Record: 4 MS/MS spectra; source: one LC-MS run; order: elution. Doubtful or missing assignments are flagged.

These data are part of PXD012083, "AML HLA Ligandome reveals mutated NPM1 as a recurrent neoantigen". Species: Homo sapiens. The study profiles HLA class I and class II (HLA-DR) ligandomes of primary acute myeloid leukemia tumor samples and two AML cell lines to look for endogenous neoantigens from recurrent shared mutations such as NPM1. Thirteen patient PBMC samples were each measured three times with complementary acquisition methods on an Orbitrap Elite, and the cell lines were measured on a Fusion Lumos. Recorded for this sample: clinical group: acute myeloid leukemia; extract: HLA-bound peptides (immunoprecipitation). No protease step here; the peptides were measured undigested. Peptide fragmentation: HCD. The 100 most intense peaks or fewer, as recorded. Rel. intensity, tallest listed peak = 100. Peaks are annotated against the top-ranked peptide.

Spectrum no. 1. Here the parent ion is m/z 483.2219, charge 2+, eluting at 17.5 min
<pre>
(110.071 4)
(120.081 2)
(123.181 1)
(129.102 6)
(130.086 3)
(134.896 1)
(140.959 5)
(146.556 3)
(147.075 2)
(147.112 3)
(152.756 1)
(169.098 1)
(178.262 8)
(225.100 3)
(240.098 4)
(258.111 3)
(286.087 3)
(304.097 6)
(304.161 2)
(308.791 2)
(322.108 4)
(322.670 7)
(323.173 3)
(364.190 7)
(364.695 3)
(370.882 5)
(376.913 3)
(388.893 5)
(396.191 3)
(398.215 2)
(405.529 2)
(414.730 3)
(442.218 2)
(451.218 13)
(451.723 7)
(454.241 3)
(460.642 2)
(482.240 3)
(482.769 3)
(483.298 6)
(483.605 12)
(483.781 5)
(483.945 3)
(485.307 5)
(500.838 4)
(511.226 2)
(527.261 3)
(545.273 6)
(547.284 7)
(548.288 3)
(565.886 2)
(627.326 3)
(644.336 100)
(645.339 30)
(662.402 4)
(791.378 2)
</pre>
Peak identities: y5+ = 644.336; y5+ isotope = 645.339; y4+ = 547.284; y6-CH4SO++ = 364.190; y5++ = 322.670; y1-H2O+ = 129.102; b3-H2O+ = 304.097; b3+ = 322.108; y1+ = 147.112; y5++ isotope = 323.173; b3-CH4SO+ = 258.111; y4+ isotope = 548.288; y6++ = 396.191; y1-NH3+ = 130.086; y6-CH4SO++ isotope = 364.695; y6+ = 791.378; a2+ = 147.075
ID: SSM[+15.9949]PEDRK [0.45]; or SSM[+15.9949]PGSREV [0.40]; or another sequence or form [0.15]
Different peptides fit this precursor.

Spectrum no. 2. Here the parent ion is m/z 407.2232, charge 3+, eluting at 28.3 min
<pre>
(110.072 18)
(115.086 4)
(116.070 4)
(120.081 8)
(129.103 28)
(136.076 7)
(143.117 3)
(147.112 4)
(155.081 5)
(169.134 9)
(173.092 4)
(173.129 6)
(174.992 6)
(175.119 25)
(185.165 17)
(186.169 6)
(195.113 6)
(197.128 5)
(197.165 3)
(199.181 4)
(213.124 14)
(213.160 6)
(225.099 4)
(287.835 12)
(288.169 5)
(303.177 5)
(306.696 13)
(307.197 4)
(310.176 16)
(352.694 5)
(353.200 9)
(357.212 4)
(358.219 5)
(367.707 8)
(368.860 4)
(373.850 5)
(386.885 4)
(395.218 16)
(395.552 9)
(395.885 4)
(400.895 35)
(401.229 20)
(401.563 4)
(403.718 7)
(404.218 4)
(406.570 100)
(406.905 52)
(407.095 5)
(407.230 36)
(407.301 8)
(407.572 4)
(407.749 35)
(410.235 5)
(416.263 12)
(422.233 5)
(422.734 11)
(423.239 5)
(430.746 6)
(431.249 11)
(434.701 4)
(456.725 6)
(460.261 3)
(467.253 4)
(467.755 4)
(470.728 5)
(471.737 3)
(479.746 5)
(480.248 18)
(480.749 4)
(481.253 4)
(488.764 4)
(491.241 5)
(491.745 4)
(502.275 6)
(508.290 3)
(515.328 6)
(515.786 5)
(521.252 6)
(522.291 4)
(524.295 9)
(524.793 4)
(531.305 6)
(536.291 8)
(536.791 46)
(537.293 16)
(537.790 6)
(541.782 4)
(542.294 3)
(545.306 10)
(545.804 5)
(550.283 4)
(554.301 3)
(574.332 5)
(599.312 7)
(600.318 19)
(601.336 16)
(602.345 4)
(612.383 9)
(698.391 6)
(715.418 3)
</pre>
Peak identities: no assignments
ID: unknown

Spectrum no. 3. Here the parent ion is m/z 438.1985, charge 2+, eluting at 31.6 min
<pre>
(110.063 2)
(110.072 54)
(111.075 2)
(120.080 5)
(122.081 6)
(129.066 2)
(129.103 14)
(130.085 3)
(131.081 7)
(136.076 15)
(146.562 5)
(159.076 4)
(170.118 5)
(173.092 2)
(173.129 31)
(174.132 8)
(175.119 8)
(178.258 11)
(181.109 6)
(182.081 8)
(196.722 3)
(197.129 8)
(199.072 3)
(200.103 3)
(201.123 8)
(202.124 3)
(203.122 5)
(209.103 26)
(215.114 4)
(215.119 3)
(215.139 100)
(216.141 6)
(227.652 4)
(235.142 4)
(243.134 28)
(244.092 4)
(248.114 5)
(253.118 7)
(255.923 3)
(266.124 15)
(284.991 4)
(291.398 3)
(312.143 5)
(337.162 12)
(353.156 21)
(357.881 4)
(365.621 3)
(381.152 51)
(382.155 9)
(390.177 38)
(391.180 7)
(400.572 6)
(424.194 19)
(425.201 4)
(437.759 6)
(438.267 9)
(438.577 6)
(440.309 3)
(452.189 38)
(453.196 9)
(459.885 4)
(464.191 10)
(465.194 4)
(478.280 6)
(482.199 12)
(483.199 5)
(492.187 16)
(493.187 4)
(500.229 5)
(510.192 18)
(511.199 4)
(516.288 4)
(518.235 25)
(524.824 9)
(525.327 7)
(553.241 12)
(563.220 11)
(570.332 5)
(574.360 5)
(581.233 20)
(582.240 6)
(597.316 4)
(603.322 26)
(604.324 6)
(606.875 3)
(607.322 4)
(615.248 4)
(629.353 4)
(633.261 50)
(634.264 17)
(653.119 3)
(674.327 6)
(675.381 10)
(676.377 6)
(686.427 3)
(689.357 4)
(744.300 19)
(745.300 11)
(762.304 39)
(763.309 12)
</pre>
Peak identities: a2+ = 215.139; imm(H) = 110.072; DAGH internal = 381.152; y6+ = 633.261; y7+ = 762.304; y3+ = 390.177; b2+ = 243.134; y5+ = 518.235; y7-H2O+ = 744.300; y6+ isotope = 634.264; imm(Y) = 136.076; AGH internal = 266.124; y7+ isotope = 763.309; y7-H2O+ isotope = 745.300; DAGH internal isotope = 382.155; y3+ isotope = 391.180; y2+ = 253.118; a2+ isotope = 216.141; b6++ = 312.143; y6-H2O+ = 615.248; DAG internal = 244.092; imm(H) isotope = 111.075
ID: LEDAGHYA [0.85]; or another sequence or form [0.15]
PTMs: none; Mass error: +0.4 ppm; Intensity explained: 46%

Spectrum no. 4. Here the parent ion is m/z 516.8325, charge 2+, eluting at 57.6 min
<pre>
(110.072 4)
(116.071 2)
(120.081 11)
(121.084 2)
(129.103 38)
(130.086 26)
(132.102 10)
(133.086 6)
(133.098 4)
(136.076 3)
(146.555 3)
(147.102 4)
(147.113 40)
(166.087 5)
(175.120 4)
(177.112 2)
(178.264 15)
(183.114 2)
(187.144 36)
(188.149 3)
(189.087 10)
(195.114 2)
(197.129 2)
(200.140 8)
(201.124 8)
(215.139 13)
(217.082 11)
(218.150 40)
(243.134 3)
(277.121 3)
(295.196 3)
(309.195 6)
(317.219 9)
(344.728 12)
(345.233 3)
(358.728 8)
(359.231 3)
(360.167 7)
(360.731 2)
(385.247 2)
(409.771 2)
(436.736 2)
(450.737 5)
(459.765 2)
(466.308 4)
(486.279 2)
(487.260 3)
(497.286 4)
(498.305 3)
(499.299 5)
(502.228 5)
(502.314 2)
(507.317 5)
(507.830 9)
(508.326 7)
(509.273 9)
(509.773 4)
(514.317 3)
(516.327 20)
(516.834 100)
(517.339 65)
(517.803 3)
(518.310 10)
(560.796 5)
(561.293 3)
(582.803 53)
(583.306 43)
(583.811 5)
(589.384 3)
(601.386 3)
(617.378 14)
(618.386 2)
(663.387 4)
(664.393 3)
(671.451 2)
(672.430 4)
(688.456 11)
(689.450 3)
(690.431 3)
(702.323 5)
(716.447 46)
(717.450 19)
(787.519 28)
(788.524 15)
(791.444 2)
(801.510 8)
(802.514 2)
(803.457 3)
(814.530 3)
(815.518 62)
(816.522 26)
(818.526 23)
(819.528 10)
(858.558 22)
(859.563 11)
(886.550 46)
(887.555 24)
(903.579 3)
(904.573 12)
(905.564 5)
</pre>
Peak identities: no assignments
ID: no peptide assigned